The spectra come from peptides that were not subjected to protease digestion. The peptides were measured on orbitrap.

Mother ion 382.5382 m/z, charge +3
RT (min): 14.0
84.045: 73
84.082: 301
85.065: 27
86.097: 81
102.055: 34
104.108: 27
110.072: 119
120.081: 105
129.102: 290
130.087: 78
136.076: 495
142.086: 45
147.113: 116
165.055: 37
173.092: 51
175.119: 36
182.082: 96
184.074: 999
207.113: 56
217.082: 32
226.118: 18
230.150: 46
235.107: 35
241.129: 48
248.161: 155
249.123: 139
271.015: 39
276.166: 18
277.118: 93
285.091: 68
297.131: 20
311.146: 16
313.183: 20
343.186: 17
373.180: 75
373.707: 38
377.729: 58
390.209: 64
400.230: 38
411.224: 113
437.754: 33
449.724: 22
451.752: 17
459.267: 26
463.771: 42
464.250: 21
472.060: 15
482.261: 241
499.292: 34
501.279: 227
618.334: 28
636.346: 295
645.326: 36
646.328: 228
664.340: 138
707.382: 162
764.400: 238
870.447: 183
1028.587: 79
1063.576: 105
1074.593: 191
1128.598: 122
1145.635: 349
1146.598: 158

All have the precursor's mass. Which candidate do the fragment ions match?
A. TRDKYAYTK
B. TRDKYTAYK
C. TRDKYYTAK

Option A.

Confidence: 0.99
Fragment ions:
* 147.11 = y1
* 248.16 = y2
* 411.22 = y3
* 482.26 = y4
* 645.33 = y5
* 373.18 = b3
* 501.28 = b4
* 664.34 = b5
* 449.72 = b7^2
* 129.10 = y1-18
* 130.09 = y1-17
* 230.15 = y2-18
* 464.25 = y4-18
* 241.13 = b2-17
* 646.33 = b5-18
* 636.35 = a5
* 400.23 = internal RDK
* 84.08 = imm. K-17
* 136.08 = imm. Y